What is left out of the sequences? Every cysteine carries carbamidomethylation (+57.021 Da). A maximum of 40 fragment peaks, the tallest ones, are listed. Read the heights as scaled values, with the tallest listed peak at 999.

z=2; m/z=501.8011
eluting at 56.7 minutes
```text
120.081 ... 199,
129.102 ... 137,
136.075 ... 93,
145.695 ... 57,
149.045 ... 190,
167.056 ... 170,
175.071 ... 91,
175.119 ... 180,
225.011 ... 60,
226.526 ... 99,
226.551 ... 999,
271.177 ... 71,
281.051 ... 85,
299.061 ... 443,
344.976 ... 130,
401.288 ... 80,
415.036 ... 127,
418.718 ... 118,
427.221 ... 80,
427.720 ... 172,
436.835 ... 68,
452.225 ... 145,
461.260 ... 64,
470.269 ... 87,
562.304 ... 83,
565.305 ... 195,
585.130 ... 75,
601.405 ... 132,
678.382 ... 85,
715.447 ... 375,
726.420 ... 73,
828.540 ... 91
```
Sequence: SSINSLLLR (prob. 99%)
Mods: none; Molecular formula: C43H79N13O14; Error: +0.7 ppm; Cleavages seen: 5 of 8; Protein match: P-loop containing nucleoside triphosphate hydrolase protein (FOMPIDRAFT_160922, S8DVJ1); Residues: 348-356; Neutral mass: 1001.588 Da; Order not fixed by the main ion series: S5-L6
Matched peaks:
```text
120.081 ... 199 "?",
129.102 ... 137 "?",
136.075 ... 93 "?",
145.695 ... 57 "?",
149.045 ... 190 "?",
167.056 ... 170 "?",
175.071 ... 91 "b2",
175.119 ... 180 "y1",
225.011 ... 60 "?",
226.526 ... 99 "?",
226.551 ... 999 "?",
271.177 ... 71 "y2-NH3",
281.051 ... 85 "?",
299.061 ... 443 "?",
344.976 ... 130 "?",
401.288 ... 80 "y3",
415.036 ... 127 "?",
418.718 ... 118 "?",
427.221 ... 80 "?",
427.720 ... 172 "?",
436.835 ... 68 "?",
452.225 ... 145 "?",
461.260 ... 64 "?",
470.269 ... 87 "?",
562.304 ... 83 "?",
565.305 ... 195 "?",
585.130 ... 75 "?",
601.405 ... 132 "y5",
678.382 ... 85 "?",
715.447 ... 375 "y6",
726.420 ... 73 "?",
828.540 ... 91 "?"
```

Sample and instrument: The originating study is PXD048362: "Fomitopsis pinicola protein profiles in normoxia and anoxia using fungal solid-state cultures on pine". Organism of origin: Fomitopsis pinicola. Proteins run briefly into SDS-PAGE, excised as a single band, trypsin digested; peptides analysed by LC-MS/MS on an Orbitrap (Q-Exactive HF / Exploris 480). Digest: trypsin. These spectra were measured on Orbitrap Exploris 480.